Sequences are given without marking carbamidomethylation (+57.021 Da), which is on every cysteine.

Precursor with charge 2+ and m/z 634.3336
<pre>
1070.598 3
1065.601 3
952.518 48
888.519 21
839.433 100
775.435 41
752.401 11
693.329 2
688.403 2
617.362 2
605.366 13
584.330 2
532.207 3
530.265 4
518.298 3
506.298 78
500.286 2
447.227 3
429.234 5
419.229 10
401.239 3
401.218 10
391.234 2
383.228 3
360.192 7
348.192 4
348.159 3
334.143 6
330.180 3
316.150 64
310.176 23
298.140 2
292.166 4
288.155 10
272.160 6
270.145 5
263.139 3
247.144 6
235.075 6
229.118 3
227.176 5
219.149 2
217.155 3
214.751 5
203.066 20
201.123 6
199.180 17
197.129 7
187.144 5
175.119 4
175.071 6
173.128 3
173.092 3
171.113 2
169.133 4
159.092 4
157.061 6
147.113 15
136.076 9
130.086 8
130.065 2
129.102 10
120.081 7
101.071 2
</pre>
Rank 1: SDIISM[Oxidation]VPVYK
ID confidence: 99%
Modifications: oxidation on M6; Monoisotopic mass: 1266.6530 Da; Precursor mass error: -0.3 ppm; Intensity explained: 84%; Bond coverage: 8 of 10; Order not fixed by the main ion series: S1-D2, P8-V9
Peak identities: 129.102 y1-H2O+, 130.086 y1-NH3+, 136.076 Imm-Y, 147.113 y1+, 169.133 int VP-CO, 173.128 int IS-CO, 175.071 a2+, 197.129 int VP, 199.180 int II-CO, 201.123 int IS, 203.066 b2+, 227.176 int II, 229.118 int DI, 235.075 int SM[Oxidation], 263.139 int VY, 288.155 a3+, 292.166 y2-H2O+, 298.140 b3-H2O+, 310.176 y2+, 316.150 b3+, 334.143 int SM[Oxidation]V, 348.159 int ISM[Oxidation], 360.192 int PVY, 391.234 y3-H2O+, 401.239 a4+, 429.234 b4+, 447.227 int ISM[Oxidation]V, 506.298 y4+, 605.366 y5+, 688.403 y6-CH4SO+, 752.401 y6+, 775.435 y7-CH4SO+, 839.433 y7+, 888.519 y8-CH4SO+, 952.518 y8+, 1065.601 y9+

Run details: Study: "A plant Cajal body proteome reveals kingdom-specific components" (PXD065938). Source species: Nicotiana benthamiana. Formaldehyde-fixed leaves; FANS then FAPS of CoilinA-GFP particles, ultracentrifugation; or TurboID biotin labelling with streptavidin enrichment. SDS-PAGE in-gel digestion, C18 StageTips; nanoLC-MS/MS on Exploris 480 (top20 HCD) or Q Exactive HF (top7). Sample details: material: leaf; extract: streptavidin-enriched biotinylated proteins; treatment: biotin labelling; method: Q Exactive HF, top7; pooled peak list. Peptides were generated by digestion with trypsin. The software merged each recognised isotope cluster into one peak at charge 1.